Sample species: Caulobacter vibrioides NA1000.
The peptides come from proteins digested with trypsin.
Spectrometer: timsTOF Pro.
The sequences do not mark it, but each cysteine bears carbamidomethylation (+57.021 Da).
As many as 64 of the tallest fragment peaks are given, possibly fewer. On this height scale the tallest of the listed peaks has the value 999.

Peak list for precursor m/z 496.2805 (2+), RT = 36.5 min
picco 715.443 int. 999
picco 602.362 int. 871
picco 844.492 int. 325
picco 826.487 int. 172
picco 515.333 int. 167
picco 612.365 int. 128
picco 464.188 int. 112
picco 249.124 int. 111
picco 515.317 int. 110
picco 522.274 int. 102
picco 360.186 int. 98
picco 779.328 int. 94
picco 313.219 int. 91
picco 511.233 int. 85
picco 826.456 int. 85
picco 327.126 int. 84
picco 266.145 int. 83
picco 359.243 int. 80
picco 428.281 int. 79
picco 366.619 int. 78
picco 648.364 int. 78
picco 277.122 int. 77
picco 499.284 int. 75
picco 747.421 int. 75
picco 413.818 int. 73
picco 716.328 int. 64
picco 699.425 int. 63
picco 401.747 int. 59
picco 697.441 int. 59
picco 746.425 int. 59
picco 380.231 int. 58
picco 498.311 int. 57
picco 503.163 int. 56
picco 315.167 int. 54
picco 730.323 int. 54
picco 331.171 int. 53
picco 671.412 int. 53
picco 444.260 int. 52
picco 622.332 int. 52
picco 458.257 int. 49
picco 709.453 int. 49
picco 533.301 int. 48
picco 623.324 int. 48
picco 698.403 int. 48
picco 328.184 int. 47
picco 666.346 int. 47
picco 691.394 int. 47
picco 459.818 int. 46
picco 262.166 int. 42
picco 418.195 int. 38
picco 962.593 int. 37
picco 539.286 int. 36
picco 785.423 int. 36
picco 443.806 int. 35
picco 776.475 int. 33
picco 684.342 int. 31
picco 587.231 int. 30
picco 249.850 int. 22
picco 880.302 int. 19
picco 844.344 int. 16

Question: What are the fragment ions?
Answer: y(3)+ = 359.243 | y(5)+ = 515.333 | y(6)+ = 602.362 | y(7)+ = 715.443 | y(8)+ = 844.492 | b(2)+ = 277.122 | y(5)-NH3+ = 498.311 | y(7)-H2O+ = 697.441 | y(8)-H2O+ = 826.487 | a(2)+ = 249.124 | internal SGVA = 315.167

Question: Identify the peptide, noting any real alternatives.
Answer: FELSGVAIR - 99%